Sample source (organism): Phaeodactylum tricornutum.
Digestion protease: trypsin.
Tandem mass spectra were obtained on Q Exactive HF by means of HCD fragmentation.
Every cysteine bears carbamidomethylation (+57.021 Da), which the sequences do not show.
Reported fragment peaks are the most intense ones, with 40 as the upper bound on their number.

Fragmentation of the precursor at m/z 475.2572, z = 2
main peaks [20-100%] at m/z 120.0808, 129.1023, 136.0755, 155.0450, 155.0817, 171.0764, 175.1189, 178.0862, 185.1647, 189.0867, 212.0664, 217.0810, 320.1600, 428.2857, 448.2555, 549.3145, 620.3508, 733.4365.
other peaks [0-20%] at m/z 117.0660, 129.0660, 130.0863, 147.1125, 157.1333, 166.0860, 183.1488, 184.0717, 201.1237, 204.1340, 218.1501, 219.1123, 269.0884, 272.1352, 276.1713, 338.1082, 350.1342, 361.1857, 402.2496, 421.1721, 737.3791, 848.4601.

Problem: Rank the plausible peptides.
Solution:
- TDIAFLNR, 99%

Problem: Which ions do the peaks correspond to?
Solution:
immonium F 120.0808
y1 175.1189
a2 189.0867
b2 217.0810
y2-NH3 272.1352
y3 402.2496
y4 549.3145
y5 620.3508
y6 733.4365
y7 848.4601

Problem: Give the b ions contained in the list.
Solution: b2.

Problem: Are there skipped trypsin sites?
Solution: None present.

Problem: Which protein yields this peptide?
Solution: Uncharacterized protein (PTTT1_LOCUS34870, A0A8J9SRC8), residues 1 to 8.